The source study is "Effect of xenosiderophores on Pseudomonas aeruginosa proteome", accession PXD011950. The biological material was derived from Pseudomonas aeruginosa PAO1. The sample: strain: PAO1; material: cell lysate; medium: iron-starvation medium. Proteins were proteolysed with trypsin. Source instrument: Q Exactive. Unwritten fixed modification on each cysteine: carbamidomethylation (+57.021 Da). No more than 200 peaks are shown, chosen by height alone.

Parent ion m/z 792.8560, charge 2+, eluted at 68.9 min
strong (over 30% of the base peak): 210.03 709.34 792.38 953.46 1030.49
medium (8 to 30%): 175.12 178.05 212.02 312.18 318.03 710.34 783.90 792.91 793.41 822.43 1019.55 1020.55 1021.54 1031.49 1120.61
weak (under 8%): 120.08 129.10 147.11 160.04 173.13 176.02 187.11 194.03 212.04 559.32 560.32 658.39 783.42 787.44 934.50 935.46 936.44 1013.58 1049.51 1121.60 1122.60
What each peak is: 175.12 y1 +R; 312.18 y2 +H; 709.34 y6; 822.43 y7 +I; 953.46 y8 +M; 1049.51 y9-NH3; 710.34 y6 M+1
Hits: {"GGDSDSLMIPNADHR": 0.90}
PTMs: none
Elemental formula: C63H101N21O25S
Calculated mass: 1583.6998 Da
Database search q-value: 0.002
Organism: Pseudomonas aeruginosa
Observed mass: 1583.697 Da
Residues the ladder does not order: G1-L7, P10-D13